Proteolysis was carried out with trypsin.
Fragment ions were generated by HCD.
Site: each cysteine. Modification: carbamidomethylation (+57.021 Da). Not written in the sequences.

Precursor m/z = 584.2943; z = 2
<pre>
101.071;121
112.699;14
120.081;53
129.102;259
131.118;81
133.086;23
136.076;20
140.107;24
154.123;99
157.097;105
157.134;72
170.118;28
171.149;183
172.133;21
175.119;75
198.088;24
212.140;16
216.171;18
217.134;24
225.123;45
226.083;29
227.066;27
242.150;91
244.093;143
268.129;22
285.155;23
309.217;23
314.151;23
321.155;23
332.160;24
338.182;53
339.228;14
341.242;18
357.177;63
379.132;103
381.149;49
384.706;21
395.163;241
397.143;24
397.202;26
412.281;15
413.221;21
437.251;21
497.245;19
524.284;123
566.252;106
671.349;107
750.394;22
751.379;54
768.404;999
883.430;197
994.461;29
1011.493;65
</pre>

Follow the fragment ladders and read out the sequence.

A neutral mass of 1166.574 Da follows from the precursor at m/z 584.2943 with charge 2+.

Take water plus a proton (19.018) as the start and read the y series from the C-terminus:
y1 175.119: +156.101 = R
y2 338.182: +163.063 = Y
y3 437.251: +99.069 = V
y4 524.284: +87.033 = S
y5 671.349: +147.065 = F
y6 768.404: +97.055 = P
y7 883.430: +115.026 = D
y8 1011.493: +128.063 = Q
Delta (MH+ - last y): 156.09 = a gap that may be R, or G + V (this step gives no order)

The b ladder begins at 1.007 (a proton) and is read from the N-terminus:
b? 157.097: +156.090 = a gap that may be R, or G + V (this step gives no order)
b? 285.155: +128.058 = Q

The steps fix {156.090}QDPFSVYR, where a mass stands for residues that they leave open.

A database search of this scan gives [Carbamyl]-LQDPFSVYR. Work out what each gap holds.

- [Carbamyl]-L: calculated 156.090, observed 156.090
The whole peptide comes to 1166.572 Da, against 1166.574 measured.

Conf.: high
Assignments: Imm-Q (101.071) | Imm-F (120.081) | a1 (129.102) | Imm-Y (136.076) | b1 (157.097) | y1 (175.119) | int(QD) (244.093) | b2-NH3 (268.129) | b2 (285.155) | int(PFS-H2O) (314.151) | y2-NH3 (321.155) | int(PFS) (332.160) | y2 (338.182) | y6²⁺ (384.706) | y3 (437.251) | y4 (524.284) | y5 (671.349) | y6-H2O (750.394) | y6-NH3 (751.379) | y6 (768.404) | y7 (883.430) | y8-NH3 (994.461) | y8 (1011.493)